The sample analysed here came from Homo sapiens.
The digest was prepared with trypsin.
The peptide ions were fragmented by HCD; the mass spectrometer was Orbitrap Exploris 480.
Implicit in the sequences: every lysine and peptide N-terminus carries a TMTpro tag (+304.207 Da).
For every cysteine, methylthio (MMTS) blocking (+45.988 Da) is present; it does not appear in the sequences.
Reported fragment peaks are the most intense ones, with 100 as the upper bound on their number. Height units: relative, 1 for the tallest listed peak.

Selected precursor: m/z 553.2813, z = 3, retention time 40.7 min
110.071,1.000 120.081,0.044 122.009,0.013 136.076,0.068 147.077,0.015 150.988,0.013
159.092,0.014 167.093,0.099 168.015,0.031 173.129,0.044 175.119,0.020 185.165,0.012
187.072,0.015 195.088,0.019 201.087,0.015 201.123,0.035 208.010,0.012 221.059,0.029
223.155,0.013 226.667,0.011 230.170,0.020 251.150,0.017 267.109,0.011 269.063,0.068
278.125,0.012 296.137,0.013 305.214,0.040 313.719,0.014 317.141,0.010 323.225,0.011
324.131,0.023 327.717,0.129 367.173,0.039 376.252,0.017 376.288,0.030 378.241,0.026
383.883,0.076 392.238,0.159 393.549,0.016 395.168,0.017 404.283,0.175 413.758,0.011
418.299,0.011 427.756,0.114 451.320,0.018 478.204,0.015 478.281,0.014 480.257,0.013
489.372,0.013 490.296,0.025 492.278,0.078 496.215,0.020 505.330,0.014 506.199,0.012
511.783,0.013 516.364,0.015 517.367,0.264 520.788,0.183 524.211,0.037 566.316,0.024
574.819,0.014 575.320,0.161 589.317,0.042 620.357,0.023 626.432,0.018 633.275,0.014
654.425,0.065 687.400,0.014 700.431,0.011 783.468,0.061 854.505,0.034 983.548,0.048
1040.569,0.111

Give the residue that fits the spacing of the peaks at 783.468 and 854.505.
Observed difference: 71.037. Matching residue: alanine (A). Residue mass: 71.037.

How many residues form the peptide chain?
Residues: 12.

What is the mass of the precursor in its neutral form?
The expression (m/z − 1.00728) × 3 evaluates to 1656.822 Da.

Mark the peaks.
168.015 y1 +C
269.063 y2 +T
404.283 b1 +V
517.367 b2 +L
654.425 b3 +H
327.717 b3++
783.468 b4 +E
392.238 b4++
854.505 b5 +A
427.756 b5++
983.548 b6 +E
492.278 b6++
1040.569 b7 +G
520.788 b7++
589.317 b8++ +H
511.783 b7-H2O++
376.288 a1
489.372 a2
626.432 a3
167.093 int(GH-CO)
173.129 int(VT-CO)
187.072 int(EG)
195.088 int(GH)
201.087 int(EA)
201.123 int(VT)
223.155 int(LH-CO)
251.150 int(LH)
267.109 int(HE)
324.131 int(EGH)
395.168 int(AEGH)
110.071 immonium H
305.214 tag ion

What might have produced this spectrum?
VLHEAEGHIVTC
ID confidence: 0.99

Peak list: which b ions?
b1, b2, b3, b4, b5, b6, b7 and b8.

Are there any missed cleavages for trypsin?
Zero.

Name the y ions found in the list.
y1 and y2.

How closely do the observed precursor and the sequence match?
The theoretical value, m/z 553.2836, yields a relative error of -4.1 ppm.